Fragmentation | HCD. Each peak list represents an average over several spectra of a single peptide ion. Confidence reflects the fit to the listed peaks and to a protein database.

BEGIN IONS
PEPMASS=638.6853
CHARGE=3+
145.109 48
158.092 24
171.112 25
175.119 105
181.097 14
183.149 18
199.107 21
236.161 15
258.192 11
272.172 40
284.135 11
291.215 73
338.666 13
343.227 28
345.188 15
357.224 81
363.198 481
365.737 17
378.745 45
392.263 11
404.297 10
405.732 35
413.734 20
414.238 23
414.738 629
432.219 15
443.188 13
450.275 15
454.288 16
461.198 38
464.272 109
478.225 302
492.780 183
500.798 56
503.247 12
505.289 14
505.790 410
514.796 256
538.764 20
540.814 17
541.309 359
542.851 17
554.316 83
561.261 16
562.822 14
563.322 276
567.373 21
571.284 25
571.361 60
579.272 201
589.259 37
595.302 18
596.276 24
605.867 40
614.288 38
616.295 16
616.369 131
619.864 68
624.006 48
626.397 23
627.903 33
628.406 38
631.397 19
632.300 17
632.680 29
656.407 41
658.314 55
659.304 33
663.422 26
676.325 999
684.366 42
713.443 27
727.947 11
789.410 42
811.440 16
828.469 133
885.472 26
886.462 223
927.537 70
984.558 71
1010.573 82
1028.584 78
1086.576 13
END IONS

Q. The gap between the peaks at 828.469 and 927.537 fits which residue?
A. The spacing comes out at 99.068. That corresponds to valine (V), residue mass 99.068.

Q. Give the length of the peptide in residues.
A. Residue count: 16.

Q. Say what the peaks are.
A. 145.109 = intact tag, 158.092 = y1-17, 171.112 = int. TP-28, 175.119 = y1, 181.097 = int. TP-18, 199.107 = int. TP, 236.161 = b3^2, 258.192 = b1, 338.666 = y6^2, 345.188 = y3-18, 357.224 = b5^2, 363.198 = y3, 405.732 = b6-18^2, 414.738 = b6^2, 454.288 = b3-17, 461.198 = y4-17, 464.272 = b7^2, 478.225 = y4, 505.790 = b8-18^2, 514.796 = b8^2, 554.316 = b9-18^2, 561.261 = y5-18, 563.322 = b9^2, 567.373 = b4-17, 579.272 = y5, 619.864 = b10^2, 632.680 = prec-18^3, 658.314 = y6-18, 659.304 = y6-17, 676.325 = y6, 713.443 = b5, 789.410 = y7, 811.440 = b6-17, 828.469 = b6, 886.462 = y8, 927.537 = b7, 1010.573 = b8-18, 1028.584 = b8, 1086.576 = y10

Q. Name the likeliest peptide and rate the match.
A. (itraq4)-IGRIEDVTPIPTDSTR
Chance of being right: 99%
Could also be: none close

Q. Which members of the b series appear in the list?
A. b1, b3, b5, b6, b7, b8, b9 and b10.

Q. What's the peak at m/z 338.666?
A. m/z 338.666 is y6^2: the last 6 residues (PTDSTR), charge 2+.

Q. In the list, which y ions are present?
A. y1, y3, y4, y5, y6, y7, y8 and y10.